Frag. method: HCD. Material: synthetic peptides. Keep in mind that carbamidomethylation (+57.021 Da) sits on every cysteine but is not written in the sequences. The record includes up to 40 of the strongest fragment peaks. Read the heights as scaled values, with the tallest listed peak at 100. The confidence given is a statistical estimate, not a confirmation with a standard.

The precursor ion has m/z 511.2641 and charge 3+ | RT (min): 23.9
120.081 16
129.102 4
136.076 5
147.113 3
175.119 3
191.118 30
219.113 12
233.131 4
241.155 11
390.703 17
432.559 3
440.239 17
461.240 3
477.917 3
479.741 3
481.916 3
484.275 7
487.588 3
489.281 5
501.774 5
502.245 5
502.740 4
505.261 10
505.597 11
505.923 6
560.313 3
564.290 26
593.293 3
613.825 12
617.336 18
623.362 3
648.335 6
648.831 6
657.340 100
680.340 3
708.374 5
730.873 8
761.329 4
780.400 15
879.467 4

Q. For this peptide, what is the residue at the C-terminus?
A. It is lysine (K).

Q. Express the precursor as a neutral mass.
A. 1530.770 Da. Working: subtract the proton mass 1.00728 from the m/z, then multiply by 3.

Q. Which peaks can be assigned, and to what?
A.
ion	m/z
y1 +K	147.113
y8 2+	484.275
y9 2+ +C	564.290
y10 2+ +V	613.825
y11 2+ +S	657.340
y12 2+ +F	730.873
y12 3+	487.588
b2 +AF	219.113
y1-H2O	129.102
y11-H2O 2+	648.335
y11-NH3 2+	648.831
a2	191.118
prec-H2O 3+	505.261
imm(F)	120.081
prec-H2O 3+ isotope	505.597

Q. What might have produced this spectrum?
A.
1. AFSVCGQLTRHQK 99%